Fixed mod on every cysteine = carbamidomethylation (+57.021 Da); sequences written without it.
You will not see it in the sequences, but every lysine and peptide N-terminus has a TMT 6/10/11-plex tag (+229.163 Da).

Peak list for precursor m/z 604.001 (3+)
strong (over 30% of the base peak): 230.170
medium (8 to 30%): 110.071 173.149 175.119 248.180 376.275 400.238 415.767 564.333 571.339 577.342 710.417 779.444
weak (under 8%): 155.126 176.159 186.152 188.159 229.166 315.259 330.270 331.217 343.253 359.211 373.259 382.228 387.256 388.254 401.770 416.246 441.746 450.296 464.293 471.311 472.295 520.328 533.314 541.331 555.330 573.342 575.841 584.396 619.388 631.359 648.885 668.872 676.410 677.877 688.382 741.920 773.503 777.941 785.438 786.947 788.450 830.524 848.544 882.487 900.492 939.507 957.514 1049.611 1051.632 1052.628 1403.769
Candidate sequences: {"WKGPPGS[+79.9663]ADK": 0.99}
Mods: phosphorylation on S7; Molecular formula: C71[13C]12H132N16[15N]3O23P; Calculated monoisotopic mass: 1808.9795 Da; Share of listed intensity explained: 43%; Bond coverage: 6 of 9; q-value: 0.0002; Source protein: Exosome RNA helicase MTR4 (MTREX, P42285); Organism: Homo sapiens; Neutral mass: 1808.981 Da
Matched peaks: cleaved tag (230.17), y1 (376.28), b3++ (415.77), precursor-H3PO4+++ (571.34), y6-H3PO4 (785.44), y8-H3PO4 (939.51), b2++ (387.26), b1 (416.25), y5-H3PO4 (688.38), a1 (388.25), y7-H3PO4 (882.49), y9-H3PO4++ (648.89), b6++ (541.33), y4-H3PO4 (631.36), b7-H3PO4++ (575.84), b3 (830.52), b2 (773.50), b9-H3PO4++ (668.87), y7-H3PO4++ (441.75), b4++ (464.29)

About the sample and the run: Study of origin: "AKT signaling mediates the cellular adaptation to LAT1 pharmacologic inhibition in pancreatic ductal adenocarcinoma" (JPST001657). The sample was prepared from Homo sapiens. The enzyme used for digestion was trypsin. The peptides were measured on Q Exactive.